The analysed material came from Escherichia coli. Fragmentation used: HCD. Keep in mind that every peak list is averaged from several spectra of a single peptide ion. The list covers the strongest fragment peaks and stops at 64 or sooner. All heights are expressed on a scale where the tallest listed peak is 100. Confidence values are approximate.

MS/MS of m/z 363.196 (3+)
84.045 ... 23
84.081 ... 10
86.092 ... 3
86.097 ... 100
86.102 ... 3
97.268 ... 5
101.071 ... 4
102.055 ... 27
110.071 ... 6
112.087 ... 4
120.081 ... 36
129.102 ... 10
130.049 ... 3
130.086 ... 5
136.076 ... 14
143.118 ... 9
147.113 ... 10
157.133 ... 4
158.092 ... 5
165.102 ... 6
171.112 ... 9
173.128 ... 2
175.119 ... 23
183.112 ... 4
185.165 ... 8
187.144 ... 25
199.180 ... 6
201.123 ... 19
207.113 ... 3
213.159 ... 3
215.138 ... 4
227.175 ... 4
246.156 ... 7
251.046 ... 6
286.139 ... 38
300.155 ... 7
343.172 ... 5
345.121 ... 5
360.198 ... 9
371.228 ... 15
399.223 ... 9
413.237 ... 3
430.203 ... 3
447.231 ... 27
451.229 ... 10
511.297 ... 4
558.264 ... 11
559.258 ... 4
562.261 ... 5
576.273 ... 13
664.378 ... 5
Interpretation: VADILESNAR
Confidence in the match: confident, 99%
PTMs: none; Calculated monoisotopic mass: 1086.5669 Da; Backbone bonds with an ion: 8 of 9; From protein: Bifunctional aspartokinase/homoserine dehydrogenase 1 (thrA, P00561); Protein positions: 20-29; Order not shown by the fragments: V1-A2
Peak assignments:
m/z 175.12: y1
m/z 246.16: y2
m/z 360.20: y3
m/z 447.23: y4
m/z 576.27: y5
m/z 171.11: b2
m/z 286.14: b3
m/z 399.22: b4
m/z 158.09: y1-NH3
m/z 343.17: y3-NH3
m/z 430.20: y4-NH3
m/z 558.26: y5-H2O
m/z 143.12: a2
m/z 371.23: a4
m/z 199.18: internal IL-CO
m/z 227.18: internal IL
m/z 300.16: internal ADI
m/z 413.24: internal ADIL
m/z 84.05: imm E-H2O
m/z 86.10: imm L/I
m/z 102.06: imm E
m/z 112.09: imm R-NH3
m/z 559.26: y5-H2O+i